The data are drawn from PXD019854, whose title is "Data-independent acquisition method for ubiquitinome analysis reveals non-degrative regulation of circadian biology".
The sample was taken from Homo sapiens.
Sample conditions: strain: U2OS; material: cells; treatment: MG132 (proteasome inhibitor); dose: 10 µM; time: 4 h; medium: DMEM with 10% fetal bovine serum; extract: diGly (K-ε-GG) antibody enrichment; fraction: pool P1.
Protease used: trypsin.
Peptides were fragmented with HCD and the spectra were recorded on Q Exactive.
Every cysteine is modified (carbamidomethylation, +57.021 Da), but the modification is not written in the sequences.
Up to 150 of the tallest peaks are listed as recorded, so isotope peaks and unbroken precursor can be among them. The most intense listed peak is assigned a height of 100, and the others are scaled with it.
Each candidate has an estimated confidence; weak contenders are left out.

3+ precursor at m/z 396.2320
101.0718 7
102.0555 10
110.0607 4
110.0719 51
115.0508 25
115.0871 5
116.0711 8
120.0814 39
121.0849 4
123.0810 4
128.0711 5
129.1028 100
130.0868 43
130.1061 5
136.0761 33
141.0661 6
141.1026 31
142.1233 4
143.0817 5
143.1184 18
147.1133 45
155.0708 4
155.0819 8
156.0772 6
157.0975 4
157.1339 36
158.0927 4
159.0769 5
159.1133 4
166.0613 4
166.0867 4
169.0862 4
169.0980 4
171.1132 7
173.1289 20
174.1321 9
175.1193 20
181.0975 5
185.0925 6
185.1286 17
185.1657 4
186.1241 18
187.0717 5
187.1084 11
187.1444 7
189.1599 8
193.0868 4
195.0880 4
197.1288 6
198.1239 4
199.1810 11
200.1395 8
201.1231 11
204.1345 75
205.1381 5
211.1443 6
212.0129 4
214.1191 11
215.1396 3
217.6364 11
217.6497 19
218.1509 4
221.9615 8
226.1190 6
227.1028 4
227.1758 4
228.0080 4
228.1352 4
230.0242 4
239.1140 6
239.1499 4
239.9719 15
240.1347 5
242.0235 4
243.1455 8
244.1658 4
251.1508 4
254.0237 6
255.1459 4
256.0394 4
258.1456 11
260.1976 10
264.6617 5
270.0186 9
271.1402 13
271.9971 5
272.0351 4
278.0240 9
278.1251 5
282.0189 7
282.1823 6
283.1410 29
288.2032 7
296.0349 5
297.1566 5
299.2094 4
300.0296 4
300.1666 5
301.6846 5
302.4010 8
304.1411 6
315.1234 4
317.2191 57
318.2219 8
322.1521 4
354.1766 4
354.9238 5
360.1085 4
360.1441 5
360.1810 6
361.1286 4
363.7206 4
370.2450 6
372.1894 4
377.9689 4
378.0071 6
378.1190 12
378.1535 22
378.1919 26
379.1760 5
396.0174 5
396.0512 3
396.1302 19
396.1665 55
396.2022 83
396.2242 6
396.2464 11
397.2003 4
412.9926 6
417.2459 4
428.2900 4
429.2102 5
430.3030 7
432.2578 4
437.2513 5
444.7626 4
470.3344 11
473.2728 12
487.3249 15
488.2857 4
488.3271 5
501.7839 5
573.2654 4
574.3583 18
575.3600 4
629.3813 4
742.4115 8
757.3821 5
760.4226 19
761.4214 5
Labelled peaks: y1 +K = 147.1133 | y2 +G = 204.1345 | y3 +L = 317.2191 | y3 2+ = 159.1133 | y4 +I = 430.3030 | y5 +G = 487.3249 | y5 2+ = 244.1658 | y6 +S = 574.3583 | y8 +GE = 760.4226 | y9 2+ +K[GG] = 501.7839 | b2 +LA = 185.1286 | b7 = 757.3821 | y1-H2O = 129.1028 | y1-NH3 = 130.0868 | y2-H2O = 186.1241 | y2-NH3 = 187.1084 | y3-H2O = 299.2094 | y8-H2O = 742.4115 | a2 = 157.1339 | SGI-H2O internal = 240.1347 | SGI internal = 258.1456 | K[GG]GE internal = 429.2102 | imm E = 102.0555 | y1-H2O isotope = 130.1061 | y2 isotope = 205.1381 | y3 isotope = 318.2219 | y5 isotope = 488.3271 | y6 isotope = 575.3600 | y8 isotope = 761.4214
Rank 1: LAK[GG]GESGILGK, probability 0.99
Modifications: a diglycine remnant of ubiquitin on K3; Monoisotopic mass: 1185.6717 Da; Mass error: +2.0 ppm; Share of listed intensity explained: 34%; Cleavages seen: 8 of 10; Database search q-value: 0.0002; Source protein: U4/U6 small nuclear ribonucleoprotein Prp4 (PRPF4, O43172); Protein positions: 43-53; Organism: Homo sapiens; Residues the ladder does not order: L1-A2, G4-E5